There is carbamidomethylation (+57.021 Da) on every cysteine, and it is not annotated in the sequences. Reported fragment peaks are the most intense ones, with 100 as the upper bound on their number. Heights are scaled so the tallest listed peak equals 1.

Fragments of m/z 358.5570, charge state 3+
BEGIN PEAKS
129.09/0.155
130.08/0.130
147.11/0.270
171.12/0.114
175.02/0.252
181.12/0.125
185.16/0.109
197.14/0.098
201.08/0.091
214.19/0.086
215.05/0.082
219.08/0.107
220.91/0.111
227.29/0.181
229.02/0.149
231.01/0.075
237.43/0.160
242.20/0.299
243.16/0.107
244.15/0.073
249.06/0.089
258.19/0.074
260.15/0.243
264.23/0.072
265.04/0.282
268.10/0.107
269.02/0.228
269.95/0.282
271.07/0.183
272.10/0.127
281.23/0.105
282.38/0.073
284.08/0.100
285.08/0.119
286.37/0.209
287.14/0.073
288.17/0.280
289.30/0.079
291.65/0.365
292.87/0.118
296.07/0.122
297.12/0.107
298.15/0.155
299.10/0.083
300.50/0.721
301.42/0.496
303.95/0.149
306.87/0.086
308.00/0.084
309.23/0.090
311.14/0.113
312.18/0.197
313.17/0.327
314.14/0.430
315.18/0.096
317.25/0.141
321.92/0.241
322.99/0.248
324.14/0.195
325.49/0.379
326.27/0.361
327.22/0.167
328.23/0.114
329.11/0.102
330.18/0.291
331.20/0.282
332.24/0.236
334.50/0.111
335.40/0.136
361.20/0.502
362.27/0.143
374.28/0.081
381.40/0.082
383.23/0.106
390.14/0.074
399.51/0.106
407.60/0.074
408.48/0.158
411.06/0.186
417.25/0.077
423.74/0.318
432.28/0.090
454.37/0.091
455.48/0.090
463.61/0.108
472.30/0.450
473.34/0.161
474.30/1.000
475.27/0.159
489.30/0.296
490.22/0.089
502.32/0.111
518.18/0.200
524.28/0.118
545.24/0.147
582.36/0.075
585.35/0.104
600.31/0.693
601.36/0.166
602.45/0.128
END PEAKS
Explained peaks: y1+ at 147.11; a2+ at 214.19; b2+ or y2-H2O+ at 242.20; y2+ at 260.15; b5-H2O++ at 291.65; b5++ at 300.50; y3+ at 361.20; y3+ iso1 at 362.27; b4+ at 472.30; y4+ at 474.30; y4+ iso1 at 475.27; b5-H2O+ at 582.36; b5+ at 600.31; b5+ iso1 at 601.36
Candidate peptides: {"KLTEQITLK": "99%"}
Mods: none
Calculated mass: 1072.6492 Da
Error: -0.0 ppm
Bond coverage: 5 of 8
Protein's organism: Trypanosoma cruzi
Neutral mass: 1072.649 Da
Order not fixed by the main ion series: K1-E4

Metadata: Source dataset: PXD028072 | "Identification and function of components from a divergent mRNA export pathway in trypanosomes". The sample was prepared from Trypanosoma cruzi Dm28c. Experimental condition: strain: Dm28c; treatment: pull-down bait TcSub2. The enzyme used for digestion was trypsin. MS instrument: LTQ Orbitrap XL ETD. Fragment tolerance: 0.5 m/z.